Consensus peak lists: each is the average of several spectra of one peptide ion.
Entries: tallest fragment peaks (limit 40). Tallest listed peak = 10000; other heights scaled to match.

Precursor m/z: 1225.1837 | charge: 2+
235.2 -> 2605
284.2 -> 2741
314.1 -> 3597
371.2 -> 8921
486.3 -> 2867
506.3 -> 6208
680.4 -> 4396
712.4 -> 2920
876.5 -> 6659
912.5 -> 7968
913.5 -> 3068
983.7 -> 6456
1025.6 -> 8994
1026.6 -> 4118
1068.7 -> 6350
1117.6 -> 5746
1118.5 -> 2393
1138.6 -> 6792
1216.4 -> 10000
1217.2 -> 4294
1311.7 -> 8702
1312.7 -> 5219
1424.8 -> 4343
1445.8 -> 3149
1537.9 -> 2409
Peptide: SILGLSHGFLLGHLQSLGLDFPK, 90%
Mods: none
Explained intensity: 88%
Interpreted peaks:
235.2 -> 2605 n/a
284.2 -> 2741 n/a
314.1 -> 3597 b3
371.2 -> 8921 b4
486.3 -> 2867 n/a
506.3 -> 6208 y4
680.4 -> 4396 a7
712.4 -> 2920 n/a
876.5 -> 6659 y8
912.5 -> 7968 b9
913.5 -> 3068 b9 13C
983.7 -> 6456 y18^2+
1025.6 -> 8994 b10
1026.6 -> 4118 b10 13C
1068.7 -> 6350 y20^2+
1117.6 -> 5746 y10
1118.5 -> 2393 y10 13C
1138.6 -> 6792 b11
1216.4 -> 10000 parent-H2O^2+
1217.2 -> 4294 n/a
1311.7 -> 8702 y12
1312.7 -> 5219 y12 13C
1424.8 -> 4343 y13
1445.8 -> 3149 b14
1537.9 -> 2409 y14

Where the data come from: Sample from Zea mays. Fragmentation: HCD. The fragment scans are low resolution (about ±0.5 m/z).